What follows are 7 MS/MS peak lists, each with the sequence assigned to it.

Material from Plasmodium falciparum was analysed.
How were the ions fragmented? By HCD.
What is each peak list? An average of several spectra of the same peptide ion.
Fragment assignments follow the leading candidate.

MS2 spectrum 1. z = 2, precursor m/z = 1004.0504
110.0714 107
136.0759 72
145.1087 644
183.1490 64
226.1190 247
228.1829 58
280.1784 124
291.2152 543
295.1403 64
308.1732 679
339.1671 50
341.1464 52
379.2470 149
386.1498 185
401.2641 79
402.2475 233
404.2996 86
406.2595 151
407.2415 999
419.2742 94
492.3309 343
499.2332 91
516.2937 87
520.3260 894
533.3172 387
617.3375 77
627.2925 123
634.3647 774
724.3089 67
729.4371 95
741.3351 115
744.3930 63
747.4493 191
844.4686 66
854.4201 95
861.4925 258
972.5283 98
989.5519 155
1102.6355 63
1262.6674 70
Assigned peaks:
* 291.2152 = y1
* 419.2742 = y2
* 533.3172 = y3
* 634.3647 = y4
* 747.4493 = y5
* 861.4925 = y6
* 989.5519 = y7
* 1102.6355 = y8
* 1262.6674 = y9
* 744.3930 = y11^2
* 308.1732 = b1
* 407.2415 = b2
* 520.3260 = b3
* 401.2641 = y2-18
* 402.2475 = y2-17
* 516.2937 = y3-17
* 617.3375 = y4-17
* 729.4371 = y5-18
* 844.4686 = y6-17
* 972.5283 = y7-17
* 280.1784 = a1
* 379.2470 = a2
* 492.3309 = a3
* 226.1190 = int(PQ)
* 386.1498 = int(PQC(cam))
* 499.2332 = int(LPQC(cam))
* 627.2925 = int(PQC(cam)IQ)
* 741.3351 = int(PQC(cam)IQN)
* 136.0759 = imm Y
* 145.1087 = cleaved tag
Top candidate: (itraq4)-YVLPQC(cam)IQNITNQK(itraq4)
Chance of being right: 99%
Close rivals: none found

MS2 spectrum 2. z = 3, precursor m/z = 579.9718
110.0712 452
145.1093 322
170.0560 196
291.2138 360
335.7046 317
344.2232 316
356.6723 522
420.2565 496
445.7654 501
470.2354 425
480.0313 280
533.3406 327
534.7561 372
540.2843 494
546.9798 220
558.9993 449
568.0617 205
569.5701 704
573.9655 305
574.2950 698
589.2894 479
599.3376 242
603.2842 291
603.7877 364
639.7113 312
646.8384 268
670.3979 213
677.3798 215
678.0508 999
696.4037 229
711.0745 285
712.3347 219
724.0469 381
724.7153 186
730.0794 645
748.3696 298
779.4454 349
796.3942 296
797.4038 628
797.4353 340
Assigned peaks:
* 291.2138 = y1
* 420.2565 = y2
* 533.3406 = y3
* 670.3979 = y4
* 335.7046 = y4^2
* 646.8384 = y9^2
* 712.3347 = b5
* 356.6723 = b5^2
* 470.2354 = b7^2
* 534.7561 = b8^2
* 603.2842 = b9^2
* 573.9655 = p-18^3
* 574.2950 = p-17^3
* 110.0712 = imm H
* 145.1093 = cleaved tag
* 603.7877 = b9^2 M+1
Top candidate: (itraq4)-VSDEHLNEHIEK(itraq4)
Chance of being right: 99%
Close rivals: none found

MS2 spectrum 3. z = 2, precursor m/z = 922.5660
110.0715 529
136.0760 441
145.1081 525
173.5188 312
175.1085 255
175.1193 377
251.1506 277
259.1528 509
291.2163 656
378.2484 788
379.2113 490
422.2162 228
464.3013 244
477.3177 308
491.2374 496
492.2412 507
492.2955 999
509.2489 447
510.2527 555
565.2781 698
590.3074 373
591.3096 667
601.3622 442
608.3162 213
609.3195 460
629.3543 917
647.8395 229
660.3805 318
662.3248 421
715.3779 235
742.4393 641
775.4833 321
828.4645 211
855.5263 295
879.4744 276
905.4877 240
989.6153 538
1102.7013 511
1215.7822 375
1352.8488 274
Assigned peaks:
* 291.2163 = y1
* 378.2484 = y2
* 477.3177 = y3
* 775.4833 = y6
* 989.6153 = y8
* 1102.7013 = y9
* 1215.7822 = y10
* 1352.8488 = y11
* 379.2113 = b2
* 492.2955 = b3
* 629.3543 = b4
* 742.4393 = b5
* 855.5263 = b6
* 464.3013 = a3
* 601.3622 = a4
* 251.1506 = int(LH)
* 110.0715 = imm H
* 136.0760 = imm Y
* 145.1081 = cleaved tag
Top candidate: (itraq4)-YALHLITLANLVSK(itraq4)
Chance of being right: 99%
Close rivals: none found

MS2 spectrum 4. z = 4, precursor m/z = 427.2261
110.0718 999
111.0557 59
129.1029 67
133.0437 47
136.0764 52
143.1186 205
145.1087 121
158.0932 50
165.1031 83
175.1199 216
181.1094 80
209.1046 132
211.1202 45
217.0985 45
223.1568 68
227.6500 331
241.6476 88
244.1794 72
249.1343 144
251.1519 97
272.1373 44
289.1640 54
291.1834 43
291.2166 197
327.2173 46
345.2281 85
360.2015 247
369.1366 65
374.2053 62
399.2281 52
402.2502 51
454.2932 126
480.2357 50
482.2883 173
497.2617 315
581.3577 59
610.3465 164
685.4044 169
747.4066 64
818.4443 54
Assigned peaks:
* 175.1199 = y1
* 289.1640 = y2
* 360.2015 = y3
* 497.2617 = y4
* 249.1343 = y4^2
* 610.3465 = y5
* 747.4066 = y6
* 374.2053 = y6^2
* 818.4443 = y7
* 244.1794 = b1
* 345.2281 = b2
* 482.2883 = b3
* 241.6476 = b3^2
* 581.3577 = b4
* 291.1834 = b4^2
* 158.0932 = y1-17
* 272.1373 = y2-17
* 327.2173 = b2-18
* 454.2932 = a3
* 181.1094 = int(AH-28)
* 209.1046 = int(AH)
* 223.1568 = int(HL-28)
* 251.1519 = int(HL)
* 369.1366 = int(C(cam)AH)
* 110.0718 = imm H
* 133.0437 = imm C(cam)
* 145.1087 = cleaved tag
Top candidate: (itraq4)-VTHVFC(cam)AHLHANR
Chance of being right: 99%
Close rivals: none found

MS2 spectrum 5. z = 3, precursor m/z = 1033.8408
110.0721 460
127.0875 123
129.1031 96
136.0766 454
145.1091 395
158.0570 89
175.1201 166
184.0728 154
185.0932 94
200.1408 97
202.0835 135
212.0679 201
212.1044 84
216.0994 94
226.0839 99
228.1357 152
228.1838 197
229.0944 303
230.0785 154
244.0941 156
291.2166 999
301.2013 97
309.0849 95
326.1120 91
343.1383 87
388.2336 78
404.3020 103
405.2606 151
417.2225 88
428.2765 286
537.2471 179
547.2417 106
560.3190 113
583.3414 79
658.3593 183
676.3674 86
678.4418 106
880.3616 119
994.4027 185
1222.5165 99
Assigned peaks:
* 291.2166 = y1
* 678.4418 = y3
* 583.3414 = y8^2
* 537.2471 = b3
* 880.3616 = b6
* 994.4027 = b7
* 1222.5165 = b9
* 388.2336 = y2-18
* 136.0766 = imm Y
* 145.1091 = cleaved tag
Top candidate: (itraq4)-YNDNNDNVEILNEQDASSELK(itraq4)DK(itraq4)
Chance of being right: 90%
Close rivals: none found

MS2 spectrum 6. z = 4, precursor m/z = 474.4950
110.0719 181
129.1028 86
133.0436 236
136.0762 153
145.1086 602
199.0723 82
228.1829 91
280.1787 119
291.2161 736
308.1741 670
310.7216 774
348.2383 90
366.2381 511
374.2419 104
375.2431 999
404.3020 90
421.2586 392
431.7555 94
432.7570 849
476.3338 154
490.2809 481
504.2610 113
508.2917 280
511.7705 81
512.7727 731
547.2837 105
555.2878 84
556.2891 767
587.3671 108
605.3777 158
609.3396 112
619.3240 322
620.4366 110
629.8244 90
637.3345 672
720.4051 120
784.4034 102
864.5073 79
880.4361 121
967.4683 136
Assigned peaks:
* 291.2161 = y1
* 620.4366 = y3
* 310.7216 = y3^2
* 375.2431 = y4^2
* 864.5073 = y5
* 432.7570 = y5^2
* 512.7727 = y6^2
* 556.2891 = y7^2
* 629.8244 = y8^2
* 308.1741 = b1
* 421.2586 = b2
* 508.2917 = b3
* 637.3345 = b4
* 784.4034 = b5
* 366.2381 = y4-18^2
* 504.2610 = y6-17^2
* 547.2837 = y7-18^2
* 490.2809 = b3-18
* 619.3240 = b4-18
* 280.1787 = a1
* 609.3396 = a4
* 133.0436 = imm C(cam)
* 136.0762 = imm Y
* 145.1086 = cleaved tag
Top candidate: (itraq4)-YISEFSC(cam)DEGK(itraq4)K(itraq4)
Chance of being right: 99%
Close rivals: none found
Protein match: 14-3-3 protein I (14-3-3I, C0H4V6)

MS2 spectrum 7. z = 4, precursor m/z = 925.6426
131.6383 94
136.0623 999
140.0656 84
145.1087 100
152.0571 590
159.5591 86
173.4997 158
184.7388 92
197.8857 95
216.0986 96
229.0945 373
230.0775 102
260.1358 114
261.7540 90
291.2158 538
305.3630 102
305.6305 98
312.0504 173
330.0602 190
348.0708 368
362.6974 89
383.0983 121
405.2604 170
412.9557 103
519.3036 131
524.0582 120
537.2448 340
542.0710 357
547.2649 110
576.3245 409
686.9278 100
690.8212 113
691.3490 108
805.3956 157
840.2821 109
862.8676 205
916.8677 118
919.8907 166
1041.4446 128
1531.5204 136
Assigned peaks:
* 291.2158 = y1
* 405.2604 = y2
* 519.3036 = y3
* 576.3245 = y4
* 691.3490 = y5
* 805.3956 = y6
* 537.2448 = b3
* 690.8212 = b9^2
* 862.8676 = b12^2
* 919.8907 = b13^2
* 145.1087 = cleaved tag
Top candidate: (itraq4)-YNDNNNK(itraq4)NDDDNNQNNDDNNQNNDGNNK(itraq4)
Chance of being right: 90%
Close rivals: none found